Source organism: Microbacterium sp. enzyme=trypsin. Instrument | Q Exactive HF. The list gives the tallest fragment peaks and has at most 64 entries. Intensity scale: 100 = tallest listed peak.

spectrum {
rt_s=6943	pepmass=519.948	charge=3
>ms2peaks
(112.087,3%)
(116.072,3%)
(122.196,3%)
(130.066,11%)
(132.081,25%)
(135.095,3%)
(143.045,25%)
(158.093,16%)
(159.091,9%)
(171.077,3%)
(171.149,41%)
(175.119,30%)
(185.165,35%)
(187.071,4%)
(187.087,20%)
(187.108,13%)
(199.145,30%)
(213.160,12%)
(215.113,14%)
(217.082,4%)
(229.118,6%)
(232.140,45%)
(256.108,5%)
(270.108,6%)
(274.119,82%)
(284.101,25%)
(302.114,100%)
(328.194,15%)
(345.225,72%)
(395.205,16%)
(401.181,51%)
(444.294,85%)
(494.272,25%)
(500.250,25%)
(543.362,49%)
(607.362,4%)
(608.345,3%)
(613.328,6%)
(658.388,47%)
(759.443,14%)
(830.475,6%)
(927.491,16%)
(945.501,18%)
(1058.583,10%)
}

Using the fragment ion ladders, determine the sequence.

Precursor neutral mass is 1556.822 Da (m/z 519.948, charge state 3+).

We read the y series from the C-terminus, starting from water plus a proton (19.018):
y1 175.119: +156.101 = R
y2 232.140: +57.021 = G
y3 345.225: +113.085 = L/I
y4 444.294: +99.069 = V
y5 543.362: +99.068 = V
y6 658.388: +115.026 = D
y7 759.443: +101.055 = T
y8 830.475: +71.032 = A
y9 945.501: +115.026 = D
y10 1058.583: +113.082 = L/I
Subtract the last y ion from the whole peptide (MH+): 499.25 = a stretch that the mass alone does not identify

b fragments, read from the N-terminus, starting with one proton (1.007):
b2 302.114: +301.107 = maybe D + W; order not shown
b3 401.181: +99.067 = V
b4 500.250: +99.069 = V

These steps get as far as (301.107 Da)VVLDATDVVLGR, leaving the gaps open. Mass does not tell L from I, so L stands for either.

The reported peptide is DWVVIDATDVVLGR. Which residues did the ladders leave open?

DW weighs 301.106, for the gap of 301.107.
Whole peptide: calculated 1556.820 Da, measured 1556.822.

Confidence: very high
Matched peaks: 112.09 (immonium R-NH3) | 158.09 (y1-NH3) | 159.09 (immonium W) | 171.15 (VV-CO internal) | 175.12 (y1) | 185.17 (VI-CO internal) | 187.07 (DA internal) | 199.15 (VV internal) | 213.16 (VI internal) | 215.11 (y2-NH3) | 217.08 (TD internal) | 229.12 (ID internal) | 232.14 (y2) | 274.12 (a2) | 284.10 (b2-H2O) | 302.11 (b2) | 328.19 (y3-NH3) | 345.23 (y3) | 401.18 (b3) | 444.29 (y4) | 500.25 (b4) | 543.36 (y5) | 658.39 (y6) | 759.44 (y7) | 830.48 (y8) | 927.49 (y9-H2O) | 945.50 (y9) | 1058.58 (y10)